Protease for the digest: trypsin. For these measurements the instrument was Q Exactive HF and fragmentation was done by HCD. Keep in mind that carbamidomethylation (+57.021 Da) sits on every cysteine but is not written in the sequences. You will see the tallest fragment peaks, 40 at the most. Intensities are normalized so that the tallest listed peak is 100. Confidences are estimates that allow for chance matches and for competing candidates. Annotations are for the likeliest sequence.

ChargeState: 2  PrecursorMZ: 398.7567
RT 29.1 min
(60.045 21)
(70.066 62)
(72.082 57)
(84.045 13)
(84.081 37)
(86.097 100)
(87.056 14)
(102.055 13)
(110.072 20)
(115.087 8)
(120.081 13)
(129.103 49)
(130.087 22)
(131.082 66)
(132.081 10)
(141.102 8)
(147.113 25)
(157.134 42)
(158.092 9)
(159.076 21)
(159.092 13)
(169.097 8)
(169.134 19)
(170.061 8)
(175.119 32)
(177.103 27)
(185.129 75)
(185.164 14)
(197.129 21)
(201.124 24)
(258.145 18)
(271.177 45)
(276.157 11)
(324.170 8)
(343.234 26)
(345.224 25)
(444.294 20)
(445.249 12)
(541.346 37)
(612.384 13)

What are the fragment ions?
70.066 [imm P] | 72.082 [imm V] | 86.097 [imm L/I] | 141.102 [internal-AP-CO] | 157.134 [a2] | 158.092 [y1-NH3] | 169.097 [internal-AP] | 169.134 [internal-PV-CO] | 175.119 [y1] | 185.129 [b2] | 197.129 [internal-PV] | 271.177 [y5++] | 345.224 [y3] | 444.294 [y4] | 541.346 [y5] | 612.384 [y6]

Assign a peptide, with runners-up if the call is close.
LAAPVVAR, probability 99%

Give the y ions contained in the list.
y1, y3, y4, y5 and y6.

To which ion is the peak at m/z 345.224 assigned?
That's y3 at m/z 345.224, in other words the last 3 residues (VAR), charge 1+.

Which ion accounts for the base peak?
The ion at m/z 86.097 is imm L/I, corresponding to the immonium ion of leucine or isoleucine.

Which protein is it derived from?
Amino sugar nitrososynthase DnmZ (dnmZ, A0A0R4I990), residues 197 to 204.